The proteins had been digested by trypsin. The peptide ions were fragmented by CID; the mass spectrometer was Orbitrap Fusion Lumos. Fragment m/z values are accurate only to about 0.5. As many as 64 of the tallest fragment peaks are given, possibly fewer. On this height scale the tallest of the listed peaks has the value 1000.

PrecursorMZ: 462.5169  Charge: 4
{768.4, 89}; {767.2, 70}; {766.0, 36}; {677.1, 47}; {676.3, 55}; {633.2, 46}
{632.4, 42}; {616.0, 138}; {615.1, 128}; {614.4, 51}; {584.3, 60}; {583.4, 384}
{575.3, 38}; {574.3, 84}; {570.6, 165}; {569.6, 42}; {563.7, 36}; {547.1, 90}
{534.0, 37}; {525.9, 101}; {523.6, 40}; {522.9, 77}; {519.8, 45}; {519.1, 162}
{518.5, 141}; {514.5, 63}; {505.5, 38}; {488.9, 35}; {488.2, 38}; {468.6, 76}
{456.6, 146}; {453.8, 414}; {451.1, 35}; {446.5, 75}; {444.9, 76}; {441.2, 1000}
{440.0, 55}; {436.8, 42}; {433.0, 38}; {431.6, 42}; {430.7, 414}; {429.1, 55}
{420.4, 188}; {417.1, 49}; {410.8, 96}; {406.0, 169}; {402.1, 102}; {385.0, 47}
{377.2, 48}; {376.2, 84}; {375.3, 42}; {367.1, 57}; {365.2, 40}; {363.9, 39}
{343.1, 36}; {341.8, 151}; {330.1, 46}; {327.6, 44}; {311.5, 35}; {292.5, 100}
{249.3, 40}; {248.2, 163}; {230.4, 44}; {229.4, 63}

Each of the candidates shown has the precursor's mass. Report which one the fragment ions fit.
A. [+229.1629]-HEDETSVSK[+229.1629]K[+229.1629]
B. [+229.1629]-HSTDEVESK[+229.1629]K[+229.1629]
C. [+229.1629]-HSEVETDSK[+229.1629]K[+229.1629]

C fits best.

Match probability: 99%
What each peak is: 341.8 = b4²⁺, 367.1 = b1, 376.2 = y1, 406.0 = b5²⁺, 410.8 = y3²⁺, 456.6 = b6²⁺, 519.1 = y5²⁺, 574.3 = y6-H2O²⁺, 583.4 = y6²⁺